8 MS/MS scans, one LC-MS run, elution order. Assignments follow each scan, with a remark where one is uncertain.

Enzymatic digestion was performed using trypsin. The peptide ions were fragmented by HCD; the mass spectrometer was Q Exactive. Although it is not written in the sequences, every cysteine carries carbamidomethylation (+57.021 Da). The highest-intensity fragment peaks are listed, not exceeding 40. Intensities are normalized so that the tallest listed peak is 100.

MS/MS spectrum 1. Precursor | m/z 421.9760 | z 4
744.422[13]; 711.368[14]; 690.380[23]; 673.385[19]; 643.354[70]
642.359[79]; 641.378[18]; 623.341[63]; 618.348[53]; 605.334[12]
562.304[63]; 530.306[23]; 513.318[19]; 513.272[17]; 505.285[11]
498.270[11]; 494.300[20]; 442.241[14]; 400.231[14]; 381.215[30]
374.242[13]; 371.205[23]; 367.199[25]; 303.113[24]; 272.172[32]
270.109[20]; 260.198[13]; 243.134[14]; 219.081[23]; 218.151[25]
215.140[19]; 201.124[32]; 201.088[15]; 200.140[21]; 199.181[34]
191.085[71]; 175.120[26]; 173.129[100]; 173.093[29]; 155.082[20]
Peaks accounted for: 260.198 -> y2+ | 374.242 -> y3+ | 505.285 -> y4+ | 562.304 -> y5+ | 371.205 -> b3+ | 442.241 -> b4+ | 641.378 -> b6+
Best match: RVDAAKPGDNVGMNIK - 90%
Precursor error: +1.3 ppm | Share of listed intensity explained: 13% | Precursor neutral mass: 1683.875 Da

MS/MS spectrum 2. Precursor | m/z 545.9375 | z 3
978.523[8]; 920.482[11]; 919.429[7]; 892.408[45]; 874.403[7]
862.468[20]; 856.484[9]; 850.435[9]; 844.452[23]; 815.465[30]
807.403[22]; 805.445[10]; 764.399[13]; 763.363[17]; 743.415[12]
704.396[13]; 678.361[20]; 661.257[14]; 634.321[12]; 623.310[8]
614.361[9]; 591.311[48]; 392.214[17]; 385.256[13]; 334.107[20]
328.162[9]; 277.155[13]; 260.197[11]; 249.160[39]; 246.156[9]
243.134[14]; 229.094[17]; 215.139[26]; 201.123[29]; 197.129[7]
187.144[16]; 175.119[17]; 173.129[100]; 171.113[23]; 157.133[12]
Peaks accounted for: 392.214 -> y4+ | 591.311 -> y6+ | 704.396 -> y7+ | 805.445 -> y8+ | 862.468 -> y9+ | 334.107 -> b3+ | 661.257 -> b6+ | 844.452 -> y9-H2O+ | 328.162 -> internal-VNN
Best match: ADM[Oxidation]VNNLGTIAQSGTK - 90%
Precursor error: -1.7 ppm | Share of listed intensity explained: 23% | Precursor neutral mass: 1634.791 Da

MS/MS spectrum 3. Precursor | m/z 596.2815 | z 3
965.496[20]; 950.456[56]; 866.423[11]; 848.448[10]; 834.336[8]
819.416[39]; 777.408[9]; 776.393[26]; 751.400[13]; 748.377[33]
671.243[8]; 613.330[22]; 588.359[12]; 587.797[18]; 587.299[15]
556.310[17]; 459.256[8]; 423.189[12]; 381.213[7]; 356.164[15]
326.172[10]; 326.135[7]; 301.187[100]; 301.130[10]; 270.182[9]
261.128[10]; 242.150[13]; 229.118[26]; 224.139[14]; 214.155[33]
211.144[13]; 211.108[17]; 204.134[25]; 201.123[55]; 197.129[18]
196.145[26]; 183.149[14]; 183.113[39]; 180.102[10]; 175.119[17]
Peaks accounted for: 204.134 -> y2+ | 301.187 -> y3+ | 229.118 -> b2+ | 211.108 -> b2-H2O+ | 326.135 -> b3-H2O+ | 423.189 -> b4-H2O+ | 201.123 -> a2+ | 326.172 -> internal-DPL
Best match: EVDPLVYHM[Oxidation]AAEDPGK - 60%; something else - 40%
Precursor neutral mass: 1785.823 Da

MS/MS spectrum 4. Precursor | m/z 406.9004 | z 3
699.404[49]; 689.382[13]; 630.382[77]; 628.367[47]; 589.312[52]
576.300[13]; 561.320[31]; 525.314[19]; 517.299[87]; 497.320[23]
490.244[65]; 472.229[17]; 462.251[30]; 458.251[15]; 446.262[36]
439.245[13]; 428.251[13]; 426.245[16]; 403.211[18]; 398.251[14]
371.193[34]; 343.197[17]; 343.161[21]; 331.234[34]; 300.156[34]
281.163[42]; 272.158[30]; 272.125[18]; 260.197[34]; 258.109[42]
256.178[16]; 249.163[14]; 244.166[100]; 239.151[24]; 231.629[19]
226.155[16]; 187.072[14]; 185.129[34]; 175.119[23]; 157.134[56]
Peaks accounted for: 260.197 -> y2+ | 331.234 -> y3+ | 446.262 -> y4+ | 517.299 -> y5+ | 630.382 -> y6+ | 256.178 -> b2+ | 403.211 -> b3+ | 490.244 -> b4+ | 589.312 -> b5+ | 428.251 -> y4-H2O+ | 239.151 -> b2-NH3+ | 426.245 -> b4-CH4SO+ | 472.229 -> b4-H2O+ | 525.314 -> b5-CH4SO+ | 462.251 -> a4+ | 561.320 -> a5+ | 258.109 -> internal-ADA | 300.156 -> internal-LAD | 371.193 -> internal-LADA
Best match: VRM[Oxidation]SVLADALK - 99%
Precursor error: -0.7 ppm | Share of listed intensity explained: 54% | Precursor neutral mass: 1217.679 Da

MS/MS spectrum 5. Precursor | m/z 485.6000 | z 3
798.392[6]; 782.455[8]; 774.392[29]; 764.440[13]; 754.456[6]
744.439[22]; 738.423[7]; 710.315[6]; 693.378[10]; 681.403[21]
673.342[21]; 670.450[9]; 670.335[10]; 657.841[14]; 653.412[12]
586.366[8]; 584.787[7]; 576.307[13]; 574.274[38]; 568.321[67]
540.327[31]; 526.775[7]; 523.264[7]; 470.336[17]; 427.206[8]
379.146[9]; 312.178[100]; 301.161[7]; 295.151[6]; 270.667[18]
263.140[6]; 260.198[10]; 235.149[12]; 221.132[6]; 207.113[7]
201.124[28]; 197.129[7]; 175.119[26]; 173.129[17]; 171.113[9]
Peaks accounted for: 175.119 -> y1+ | 312.178 -> y2+ | 427.206 -> y3+ | 574.274 -> y4+ | 673.342 -> y5+ | 774.392 -> y6+ | 301.161 -> b3+ | 568.321 -> b6+ | 681.403 -> b7+ | 782.455 -> b8+ | 295.151 -> y2-NH3+ | 764.440 -> b8-H2O+ | 540.327 -> a6+ | 653.412 -> a7+ | 754.456 -> a8+ | 173.129 -> internal-TV-CO | 197.129 -> internal-PV | 201.124 -> internal-TV
Best match: SGRAPVITVFDHR - 99%
Precursor error: -0.6 ppm | Share of listed intensity explained: 67% | Precursor neutral mass: 1453.778 Da

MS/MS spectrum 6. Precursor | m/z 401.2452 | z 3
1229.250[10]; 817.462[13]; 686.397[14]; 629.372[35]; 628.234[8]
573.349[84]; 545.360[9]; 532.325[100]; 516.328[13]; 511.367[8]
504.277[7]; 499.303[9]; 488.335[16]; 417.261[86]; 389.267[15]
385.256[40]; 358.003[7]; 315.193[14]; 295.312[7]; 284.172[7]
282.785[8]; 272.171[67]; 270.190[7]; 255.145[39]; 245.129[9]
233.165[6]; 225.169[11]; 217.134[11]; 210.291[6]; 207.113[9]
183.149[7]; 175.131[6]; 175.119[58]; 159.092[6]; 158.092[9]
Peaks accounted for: 175.119 -> y1+ | 272.171 -> y2+ | 385.256 -> y3+ | 532.325 -> y4+ | 629.372 -> y5+ | 315.193 -> y5++ | 686.397 -> y6+ | 270.190 -> b2+ | 417.261 -> b3+ | 516.328 -> b4+ | 573.349 -> b5+ | 817.462 -> b7+ | 158.092 -> y1-NH3+ | 255.145 -> y2-NH3+ | 499.303 -> b4-NH3+ | 389.267 -> a3+ | 488.335 -> a4+ | 217.134 -> internal-PF-CO | 245.129 -> internal-PF
Best match: RLFVGPFIPR - 99%
Precursor error: +0.5 ppm | Share of listed intensity explained: 84% | Precursor neutral mass: 1200.714 Da

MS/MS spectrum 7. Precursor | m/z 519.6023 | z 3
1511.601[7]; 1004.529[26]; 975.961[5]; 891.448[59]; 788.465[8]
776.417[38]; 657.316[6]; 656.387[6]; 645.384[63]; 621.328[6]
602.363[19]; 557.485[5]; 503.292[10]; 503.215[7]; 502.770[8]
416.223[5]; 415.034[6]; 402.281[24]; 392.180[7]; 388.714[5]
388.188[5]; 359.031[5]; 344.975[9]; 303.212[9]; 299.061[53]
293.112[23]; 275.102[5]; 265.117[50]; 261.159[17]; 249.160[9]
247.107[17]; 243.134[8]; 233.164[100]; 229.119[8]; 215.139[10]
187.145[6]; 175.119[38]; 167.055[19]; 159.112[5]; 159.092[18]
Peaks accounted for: 175.119 -> y1+ | 303.212 -> y2+ | 402.281 -> y3+ | 645.384 -> y5+ | 776.417 -> y6+ | 388.714 -> y6++ | 891.448 -> y7+ | 1004.529 -> y8+ | 502.770 -> y8++ | 261.159 -> b2+ | 233.164 -> a2+ | 215.139 -> internal-LE-CO | 229.119 -> internal-LD | 243.134 -> internal-LE | 265.117 -> internal-EY-CO | 275.102 -> internal-EY-H2O | 293.112 -> internal-EY | 392.180 -> internal-YLD | 159.092 -> imm. W
Best match: FLEYLDMGWVKR - 99%
Precursor error: -0.4 ppm | Share of listed intensity explained: 70% | Precursor neutral mass: 1555.785 Da

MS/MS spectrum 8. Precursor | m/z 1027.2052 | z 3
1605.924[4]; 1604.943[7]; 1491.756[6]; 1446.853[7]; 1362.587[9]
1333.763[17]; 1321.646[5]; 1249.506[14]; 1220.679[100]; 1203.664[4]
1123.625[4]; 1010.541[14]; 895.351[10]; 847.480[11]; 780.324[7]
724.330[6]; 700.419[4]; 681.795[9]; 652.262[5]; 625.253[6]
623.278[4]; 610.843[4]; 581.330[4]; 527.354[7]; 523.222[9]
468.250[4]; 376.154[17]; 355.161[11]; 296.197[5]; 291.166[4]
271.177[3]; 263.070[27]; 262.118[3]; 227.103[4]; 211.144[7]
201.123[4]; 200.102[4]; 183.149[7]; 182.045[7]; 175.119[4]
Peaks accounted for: 175.119 -> y1+ | 847.480 -> y7+ | 1010.541 -> y8+ | 1123.625 -> y9+ | 1220.679 -> y10+ | 610.843 -> y10++ | 1333.763 -> y11+ | 1446.853 -> y12+ | 263.070 -> b2+ | 376.154 -> b3+ | 523.222 -> b4+ | 652.262 -> b5+ | 780.324 -> b6+ | 895.351 -> b7+ | 1249.506 -> b10+ | 1362.587 -> b11+ | 271.177 -> y2-NH3+ | 183.149 -> internal-LP-CO | 201.123 -> internal-LS | 211.144 -> internal-LP | 227.103 -> internal-PE | 262.118 -> internal-FN | 355.161 -> internal-PEQ | 581.330 -> internal-PEQIL
Best match: DM[Oxidation]IFEQDPEQILSAILPLYFNGQILR - 90%
Precursor error: +6.5 ppm | Share of listed intensity explained: 78% | Precursor neutral mass: 3078.594 Da